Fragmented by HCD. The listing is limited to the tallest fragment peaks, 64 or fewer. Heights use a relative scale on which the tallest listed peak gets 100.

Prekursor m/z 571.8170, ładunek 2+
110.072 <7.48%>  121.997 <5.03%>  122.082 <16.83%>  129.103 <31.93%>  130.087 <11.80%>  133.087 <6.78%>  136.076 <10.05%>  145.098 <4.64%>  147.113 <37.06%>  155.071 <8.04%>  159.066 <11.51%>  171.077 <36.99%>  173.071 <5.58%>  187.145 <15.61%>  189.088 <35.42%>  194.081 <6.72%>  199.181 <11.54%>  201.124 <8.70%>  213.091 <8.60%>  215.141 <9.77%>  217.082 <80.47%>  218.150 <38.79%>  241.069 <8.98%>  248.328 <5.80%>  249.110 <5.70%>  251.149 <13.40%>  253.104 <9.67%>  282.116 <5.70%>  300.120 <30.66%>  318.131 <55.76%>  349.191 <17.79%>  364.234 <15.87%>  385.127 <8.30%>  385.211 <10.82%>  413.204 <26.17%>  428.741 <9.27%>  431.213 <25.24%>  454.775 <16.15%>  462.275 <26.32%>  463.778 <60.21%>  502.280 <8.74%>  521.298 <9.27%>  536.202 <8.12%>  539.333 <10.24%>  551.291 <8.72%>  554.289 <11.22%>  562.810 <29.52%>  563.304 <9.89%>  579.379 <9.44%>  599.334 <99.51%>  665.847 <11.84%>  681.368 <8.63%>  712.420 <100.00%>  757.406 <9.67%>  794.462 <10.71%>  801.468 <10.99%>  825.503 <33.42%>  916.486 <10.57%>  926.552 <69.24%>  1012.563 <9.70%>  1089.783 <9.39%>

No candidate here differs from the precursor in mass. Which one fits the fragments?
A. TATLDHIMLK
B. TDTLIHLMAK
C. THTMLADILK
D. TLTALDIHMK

Choice B, TDTLIHLMAK. Matched b and y ions per candidate: 2 for A, 13 for B, 2 for C and 3 for D.

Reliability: near certain
Fragment ions:
147.113 → y1 +K
218.150 → y2 +A
349.191 → y3 +M
462.275 → y4 +L
599.334 → y5 +H
712.420 → y6 +I
825.503 → y7 +L
926.552 → y8 +T
463.778 → y8²⁺
521.298 → y9²⁺ +D
217.082 → b2 +TD
318.131 → b3 +T
431.213 → b4 +L
129.103 → y1-H2O
130.087 → y1-NH3
201.124 → y2-NH3
454.775 → y8-H2O²⁺
300.120 → b3-H2O
413.204 → b4-H2O
189.088 → a2
562.810 → p-H2O²⁺
563.304 → p-NH3²⁺
187.145 → internal TL-CO
215.141 → internal TL
251.149 → internal IH
364.234 → internal LIH
110.072 → immonium H